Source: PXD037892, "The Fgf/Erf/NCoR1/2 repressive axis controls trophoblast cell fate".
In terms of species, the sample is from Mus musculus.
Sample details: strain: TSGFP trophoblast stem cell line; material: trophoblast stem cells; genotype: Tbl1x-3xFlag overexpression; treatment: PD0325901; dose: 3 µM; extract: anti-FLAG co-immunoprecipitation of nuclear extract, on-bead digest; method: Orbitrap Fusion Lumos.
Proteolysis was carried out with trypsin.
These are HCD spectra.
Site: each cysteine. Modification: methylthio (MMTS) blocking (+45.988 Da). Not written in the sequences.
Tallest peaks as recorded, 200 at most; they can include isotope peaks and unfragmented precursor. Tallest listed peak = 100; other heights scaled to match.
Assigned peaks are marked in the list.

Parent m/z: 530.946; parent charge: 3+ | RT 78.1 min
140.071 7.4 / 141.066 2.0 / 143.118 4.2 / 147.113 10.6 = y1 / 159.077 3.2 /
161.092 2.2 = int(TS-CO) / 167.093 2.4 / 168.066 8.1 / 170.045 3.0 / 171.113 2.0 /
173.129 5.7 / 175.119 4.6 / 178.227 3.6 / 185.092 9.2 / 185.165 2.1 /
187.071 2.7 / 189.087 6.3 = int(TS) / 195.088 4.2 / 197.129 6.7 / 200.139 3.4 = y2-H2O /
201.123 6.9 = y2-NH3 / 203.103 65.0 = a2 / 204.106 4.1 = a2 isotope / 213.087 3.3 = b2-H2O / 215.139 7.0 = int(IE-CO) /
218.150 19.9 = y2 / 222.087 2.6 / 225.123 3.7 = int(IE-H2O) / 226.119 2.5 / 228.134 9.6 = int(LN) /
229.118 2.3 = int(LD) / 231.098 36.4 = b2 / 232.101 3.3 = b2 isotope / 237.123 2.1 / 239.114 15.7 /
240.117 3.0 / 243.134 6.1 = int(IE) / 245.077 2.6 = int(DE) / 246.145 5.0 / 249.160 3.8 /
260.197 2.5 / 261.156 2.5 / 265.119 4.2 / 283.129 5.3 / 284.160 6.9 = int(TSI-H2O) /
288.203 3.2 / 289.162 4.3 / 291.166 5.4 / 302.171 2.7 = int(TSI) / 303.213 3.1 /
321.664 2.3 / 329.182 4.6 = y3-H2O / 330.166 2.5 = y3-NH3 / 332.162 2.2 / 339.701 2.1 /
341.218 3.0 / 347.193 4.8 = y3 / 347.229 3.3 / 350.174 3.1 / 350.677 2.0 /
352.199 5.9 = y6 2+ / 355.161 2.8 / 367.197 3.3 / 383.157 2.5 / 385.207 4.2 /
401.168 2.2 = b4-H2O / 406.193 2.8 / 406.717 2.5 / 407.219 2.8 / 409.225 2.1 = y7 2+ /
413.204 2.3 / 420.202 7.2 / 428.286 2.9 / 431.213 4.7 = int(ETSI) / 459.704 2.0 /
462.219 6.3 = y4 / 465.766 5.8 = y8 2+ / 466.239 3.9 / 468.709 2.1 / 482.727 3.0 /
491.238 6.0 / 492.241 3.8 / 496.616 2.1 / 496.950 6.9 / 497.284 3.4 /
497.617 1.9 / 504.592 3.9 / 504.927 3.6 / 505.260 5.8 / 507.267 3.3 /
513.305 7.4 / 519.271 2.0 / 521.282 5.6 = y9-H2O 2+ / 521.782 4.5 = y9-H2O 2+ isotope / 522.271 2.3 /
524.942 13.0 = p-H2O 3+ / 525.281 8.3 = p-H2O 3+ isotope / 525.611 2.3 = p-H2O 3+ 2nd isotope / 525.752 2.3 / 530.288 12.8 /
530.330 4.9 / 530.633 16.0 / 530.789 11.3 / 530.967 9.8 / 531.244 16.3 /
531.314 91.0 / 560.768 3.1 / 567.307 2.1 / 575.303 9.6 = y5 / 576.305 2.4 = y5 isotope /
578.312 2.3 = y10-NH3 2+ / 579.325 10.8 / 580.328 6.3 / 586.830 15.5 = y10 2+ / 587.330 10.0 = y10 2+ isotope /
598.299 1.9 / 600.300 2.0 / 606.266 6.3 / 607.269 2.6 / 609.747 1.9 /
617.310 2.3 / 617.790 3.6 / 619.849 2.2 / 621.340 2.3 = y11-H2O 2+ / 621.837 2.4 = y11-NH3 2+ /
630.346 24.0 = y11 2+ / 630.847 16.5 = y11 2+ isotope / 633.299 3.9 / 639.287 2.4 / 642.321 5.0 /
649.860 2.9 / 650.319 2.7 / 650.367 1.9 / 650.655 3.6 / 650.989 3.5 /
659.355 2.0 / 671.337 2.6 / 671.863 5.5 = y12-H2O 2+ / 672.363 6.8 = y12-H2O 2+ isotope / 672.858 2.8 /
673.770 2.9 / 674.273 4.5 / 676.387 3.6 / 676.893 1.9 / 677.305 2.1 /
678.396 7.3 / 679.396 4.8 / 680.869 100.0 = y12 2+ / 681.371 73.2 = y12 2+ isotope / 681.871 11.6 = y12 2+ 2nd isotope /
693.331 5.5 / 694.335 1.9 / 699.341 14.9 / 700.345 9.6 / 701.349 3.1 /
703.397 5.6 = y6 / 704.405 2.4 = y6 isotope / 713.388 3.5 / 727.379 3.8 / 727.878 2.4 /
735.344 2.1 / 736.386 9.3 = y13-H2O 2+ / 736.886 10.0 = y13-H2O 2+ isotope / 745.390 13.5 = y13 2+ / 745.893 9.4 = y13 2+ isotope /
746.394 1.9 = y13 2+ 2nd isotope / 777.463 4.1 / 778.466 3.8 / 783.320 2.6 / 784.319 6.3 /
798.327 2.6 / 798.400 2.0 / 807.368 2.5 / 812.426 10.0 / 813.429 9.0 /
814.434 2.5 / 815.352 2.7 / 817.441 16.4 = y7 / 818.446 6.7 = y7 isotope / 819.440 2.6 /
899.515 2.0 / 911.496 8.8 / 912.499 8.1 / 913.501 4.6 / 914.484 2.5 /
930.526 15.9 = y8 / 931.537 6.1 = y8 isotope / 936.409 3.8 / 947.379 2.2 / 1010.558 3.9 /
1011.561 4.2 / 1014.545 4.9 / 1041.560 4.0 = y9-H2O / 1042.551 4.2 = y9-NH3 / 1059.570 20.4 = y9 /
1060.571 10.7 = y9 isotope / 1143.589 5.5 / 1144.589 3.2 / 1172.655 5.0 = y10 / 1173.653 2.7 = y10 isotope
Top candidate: TETSIELNKLDEAK
Confidence: 99%
Modifications: none
Elemental formula: C67H115N17O27
Theoretical neutral mass: 1589.8148 Da
Matched intensity: 51%
From protein: Telomere-associated protein RIF1 (Rif1, Q6PR54)
Location: 2035-2048